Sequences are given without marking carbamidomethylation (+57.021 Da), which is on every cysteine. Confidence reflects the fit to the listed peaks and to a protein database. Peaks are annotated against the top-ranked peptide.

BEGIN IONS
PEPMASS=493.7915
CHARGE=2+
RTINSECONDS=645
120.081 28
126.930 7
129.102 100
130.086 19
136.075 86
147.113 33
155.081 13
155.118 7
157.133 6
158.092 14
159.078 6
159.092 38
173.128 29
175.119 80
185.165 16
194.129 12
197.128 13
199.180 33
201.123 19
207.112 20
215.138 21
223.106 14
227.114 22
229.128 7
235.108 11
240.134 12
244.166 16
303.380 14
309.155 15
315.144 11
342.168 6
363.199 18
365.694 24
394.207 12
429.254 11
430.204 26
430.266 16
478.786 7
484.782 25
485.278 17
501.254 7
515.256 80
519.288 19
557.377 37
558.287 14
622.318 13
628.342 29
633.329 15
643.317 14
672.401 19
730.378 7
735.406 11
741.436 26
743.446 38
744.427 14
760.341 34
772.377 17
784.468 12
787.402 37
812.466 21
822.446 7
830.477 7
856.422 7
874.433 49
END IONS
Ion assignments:
- 175.12: y1 +R
- 557.38: y5
- 672.40: y6 +D
- 743.45: y7 +A
- 430.20: b4
- 628.34: b6 +VV
- 741.44: b7 +L
- 812.47: b8 +A
- 158.09: y1-NH3
- 229.13: y2-NH3
- 227.11: b2-NH3
- 784.47: a8
- 484.78: p-H2O^2
- 485.28: p-NH3^2
Top candidate: SRADVVLAR
P(correct): 99%
Elemental formula: C41H75N15O13
Calculated mass: 985.5669 Da
Share of listed intensity explained: 26%
Bond coverage: 6 of 8
Organism: Stylophora pistillata
Measured neutral mass: 985.568 Da

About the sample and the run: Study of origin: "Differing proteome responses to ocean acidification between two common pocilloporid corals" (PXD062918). Sample species: Stylophora pistillata. Sample details: material: whole body tissue; treatment: seawater pCO2 ~940 ppm; time: 62 days; medium: seawater at 28 C; method: Q Exactive HF, label-free. Proteins were digested with trypsin. Fragmentation: HCD.